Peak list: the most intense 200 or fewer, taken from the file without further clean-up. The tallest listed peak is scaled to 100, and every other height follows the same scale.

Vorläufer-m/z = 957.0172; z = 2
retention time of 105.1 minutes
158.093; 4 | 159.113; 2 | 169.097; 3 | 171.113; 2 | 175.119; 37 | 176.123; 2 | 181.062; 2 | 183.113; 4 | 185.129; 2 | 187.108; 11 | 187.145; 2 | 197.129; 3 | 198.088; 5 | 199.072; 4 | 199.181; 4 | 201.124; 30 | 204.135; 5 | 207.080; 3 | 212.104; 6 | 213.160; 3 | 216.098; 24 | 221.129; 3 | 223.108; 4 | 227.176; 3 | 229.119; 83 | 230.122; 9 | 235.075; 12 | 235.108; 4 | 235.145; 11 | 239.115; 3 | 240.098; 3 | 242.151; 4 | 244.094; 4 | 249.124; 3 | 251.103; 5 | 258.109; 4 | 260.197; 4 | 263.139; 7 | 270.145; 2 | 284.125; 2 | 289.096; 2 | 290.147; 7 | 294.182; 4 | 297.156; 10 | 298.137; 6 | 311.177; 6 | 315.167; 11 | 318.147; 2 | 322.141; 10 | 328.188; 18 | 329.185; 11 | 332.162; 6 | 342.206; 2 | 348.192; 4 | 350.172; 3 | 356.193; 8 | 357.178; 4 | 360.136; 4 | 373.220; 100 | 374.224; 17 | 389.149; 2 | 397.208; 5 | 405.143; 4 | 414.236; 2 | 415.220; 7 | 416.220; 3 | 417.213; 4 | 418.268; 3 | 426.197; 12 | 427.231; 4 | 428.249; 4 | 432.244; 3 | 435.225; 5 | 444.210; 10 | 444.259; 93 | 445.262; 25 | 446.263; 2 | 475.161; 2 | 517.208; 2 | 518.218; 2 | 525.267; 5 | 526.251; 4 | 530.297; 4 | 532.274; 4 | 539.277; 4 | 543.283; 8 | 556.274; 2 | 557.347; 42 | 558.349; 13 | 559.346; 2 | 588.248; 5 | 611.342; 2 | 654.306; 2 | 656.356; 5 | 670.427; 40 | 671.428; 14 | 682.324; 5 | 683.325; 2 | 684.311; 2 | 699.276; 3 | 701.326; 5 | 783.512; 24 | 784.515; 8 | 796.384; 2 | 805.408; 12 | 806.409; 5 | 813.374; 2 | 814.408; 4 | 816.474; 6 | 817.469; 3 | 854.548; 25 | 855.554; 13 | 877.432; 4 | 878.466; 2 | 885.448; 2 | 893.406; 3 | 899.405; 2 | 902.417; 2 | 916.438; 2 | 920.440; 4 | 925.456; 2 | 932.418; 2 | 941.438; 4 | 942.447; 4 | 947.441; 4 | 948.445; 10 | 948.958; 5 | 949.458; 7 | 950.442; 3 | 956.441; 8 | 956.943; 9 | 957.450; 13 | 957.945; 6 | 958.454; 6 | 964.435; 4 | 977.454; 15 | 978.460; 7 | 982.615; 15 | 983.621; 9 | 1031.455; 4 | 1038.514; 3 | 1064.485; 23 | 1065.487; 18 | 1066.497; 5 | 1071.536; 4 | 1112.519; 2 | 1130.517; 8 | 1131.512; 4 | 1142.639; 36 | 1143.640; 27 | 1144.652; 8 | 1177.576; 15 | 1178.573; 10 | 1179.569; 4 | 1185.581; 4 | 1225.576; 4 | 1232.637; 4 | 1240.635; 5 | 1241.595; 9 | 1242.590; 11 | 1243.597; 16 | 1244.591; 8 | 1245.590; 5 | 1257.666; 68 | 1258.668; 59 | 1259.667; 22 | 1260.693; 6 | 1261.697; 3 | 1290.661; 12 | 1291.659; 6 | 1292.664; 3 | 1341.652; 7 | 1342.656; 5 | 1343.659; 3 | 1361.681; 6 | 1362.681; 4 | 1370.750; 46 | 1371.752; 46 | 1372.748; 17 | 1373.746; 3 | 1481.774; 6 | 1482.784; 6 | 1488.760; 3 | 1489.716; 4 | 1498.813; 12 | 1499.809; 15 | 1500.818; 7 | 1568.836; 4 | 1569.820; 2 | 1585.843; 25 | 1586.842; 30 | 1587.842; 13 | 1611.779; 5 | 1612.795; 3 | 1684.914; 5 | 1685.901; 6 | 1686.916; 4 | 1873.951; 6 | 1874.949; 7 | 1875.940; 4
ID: IDLNEKDCQALLLAPTR (0.99)
PTMs: none
Chemical formula: C82H141N23O27S
Explained intensity: 38%
Cleavages seen: 10 of 16
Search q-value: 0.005
Measured neutral mass: 1912.020 Da
Peak assignments: 373.220 -> y3, 444.259 -> y4, 229.119 -> b2, 557.347 -> y5, 670.427 -> y6, 175.119 -> y1, 201.124 -> a2, 854.548 -> y8, 445.262 -> y4 M+1, 783.512 -> y7, 216.098 -> int NE-CO, 374.224 -> y3 M+1, 1243.597 -> b11, 982.615 -> y9, 671.428 -> y6 M+1, 558.349 -> y5 M+1, 855.554 -> y8 M+1, 230.122 -> b2 M+1, 983.621 -> y9 M+1, 784.515 -> y7 M+1, 356.193 -> y3-NH3, 1130.517 -> b10, 1244.591 -> b11 M+1, 1684.914 -> y15, 656.356 -> y12-NH3(2+), 1245.590 -> b11 M+2, 1131.512 -> b10 M+1, 357.178 -> int LNE, 427.231 -> y4-NH3, 158.093 -> y1-NH3, 244.094 -> int NE, 199.181 -> int LL-CO, 169.097 -> int AP, 227.176 -> int LL, 185.129 -> int AL, 446.263 -> y4 M+2, 342.206 -> b3, 270.145 -> int APT, 176.123 -> y1 M+1

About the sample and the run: Protease for the digest: trypsin. Instrument = Q Exactive.